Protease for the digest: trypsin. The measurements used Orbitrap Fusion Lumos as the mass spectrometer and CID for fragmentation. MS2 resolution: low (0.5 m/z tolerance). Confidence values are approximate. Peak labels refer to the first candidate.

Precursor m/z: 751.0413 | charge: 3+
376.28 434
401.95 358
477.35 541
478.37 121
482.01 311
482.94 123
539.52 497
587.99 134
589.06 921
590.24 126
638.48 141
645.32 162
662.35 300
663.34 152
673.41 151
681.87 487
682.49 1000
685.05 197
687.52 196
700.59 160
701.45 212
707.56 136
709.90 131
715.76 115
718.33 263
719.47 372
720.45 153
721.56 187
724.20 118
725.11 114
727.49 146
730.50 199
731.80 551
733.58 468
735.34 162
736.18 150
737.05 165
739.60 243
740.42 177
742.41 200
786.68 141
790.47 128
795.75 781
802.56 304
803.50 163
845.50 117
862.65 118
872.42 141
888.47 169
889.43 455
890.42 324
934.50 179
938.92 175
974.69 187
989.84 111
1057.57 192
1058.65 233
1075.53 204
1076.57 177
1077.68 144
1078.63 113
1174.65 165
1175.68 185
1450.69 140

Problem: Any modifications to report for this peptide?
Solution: Yes, it has carbamidomethylation on C13 and a TMT 6/10/11-plex tag on K18.

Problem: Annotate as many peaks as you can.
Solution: 376.28 (y_1); 477.35 (y_2); 802.56 (y_5); 401.95 (y_5(2+)); 482.01 (y_6(2+)); 539.52 (y_7(2+)); 589.06 (y_8(2+)); 638.48 (y_9(2+)); 681.87 (y_10(2+)); 731.80 (y_11(2+)); 795.75 (y_12(2+)); 662.35 (b_6); 790.47 (b_7); 889.43 (b_8); 1075.53 (b_10); 1174.65 (b_11); 587.99 (b_11(2+)); 938.92 (b_17(2+)); 872.42 (b_8-NH3); 1057.57 (b_10-H2O); 645.32 (b_12(2+) or b_6-NH3); 478.37 (y_2+i); 663.34 (b_6+i); 803.50 (y_5+i); 890.42 (b_8+i); 1076.57 (b_10+i)

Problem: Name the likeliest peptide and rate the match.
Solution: DNFADVQVSVVDC(+57.02)PDLTK(+229.16), firm, 99%